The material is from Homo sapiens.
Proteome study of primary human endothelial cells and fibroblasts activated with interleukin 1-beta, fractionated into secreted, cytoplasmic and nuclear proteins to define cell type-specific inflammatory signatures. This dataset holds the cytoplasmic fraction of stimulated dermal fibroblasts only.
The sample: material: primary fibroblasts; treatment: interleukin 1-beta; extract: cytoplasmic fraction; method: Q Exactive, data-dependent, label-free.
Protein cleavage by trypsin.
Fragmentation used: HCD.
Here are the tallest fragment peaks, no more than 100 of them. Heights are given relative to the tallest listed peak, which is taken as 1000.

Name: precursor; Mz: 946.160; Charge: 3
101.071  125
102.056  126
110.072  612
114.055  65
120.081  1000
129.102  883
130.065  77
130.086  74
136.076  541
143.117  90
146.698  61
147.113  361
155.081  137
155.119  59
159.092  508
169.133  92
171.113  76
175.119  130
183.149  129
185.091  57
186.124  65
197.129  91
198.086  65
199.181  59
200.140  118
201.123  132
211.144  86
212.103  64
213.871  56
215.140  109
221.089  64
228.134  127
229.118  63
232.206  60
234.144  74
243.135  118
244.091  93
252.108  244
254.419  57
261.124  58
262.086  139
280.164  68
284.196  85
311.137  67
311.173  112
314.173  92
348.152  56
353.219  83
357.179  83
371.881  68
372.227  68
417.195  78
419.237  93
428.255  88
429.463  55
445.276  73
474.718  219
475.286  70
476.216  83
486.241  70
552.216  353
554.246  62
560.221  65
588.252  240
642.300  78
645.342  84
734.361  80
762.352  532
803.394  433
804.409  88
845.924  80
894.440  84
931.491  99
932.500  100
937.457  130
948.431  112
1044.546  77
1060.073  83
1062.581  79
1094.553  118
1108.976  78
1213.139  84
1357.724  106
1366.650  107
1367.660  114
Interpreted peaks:
  147.113 y1 +K
  445.276 y4 +QGL
  803.394 y7 +GWD
  931.491 y8 +K
  252.108 b2 +HN
  552.216 b5 +N(deam)GQ
  762.352 b7 +PI
  948.431 b8 +W
  474.718 b8++
  1366.650 b12
  129.102 y1-H2O
  130.086 y1-NH3
  734.361 a7
  143.117 internal LG-CO
  171.113 internal LG
  183.149 internal PI-CO
  186.124 internal KG
  197.129 internal TL-H2O
  211.144 internal PI
  215.140 internal TL
  243.135 internal LE
  244.091 internal DQ
  284.196 internal LGI
  645.342 internal PIWFT
  101.071 immonium Q
  102.056 immonium E
  110.072 immonium H
  120.081 immonium F
  159.092 immonium W
  932.500 y8 iso1
  1367.660 b12 iso1
First choice: HNN(deam)GQPIWFTLGILEALKGWDQGLK [favoured]; or HNNGQ(deam)PIWFTLGILEALKGWDQGLK [outside chance]
Same sequence; the site is what is uncertain.
Observed mass: 2835.458 Da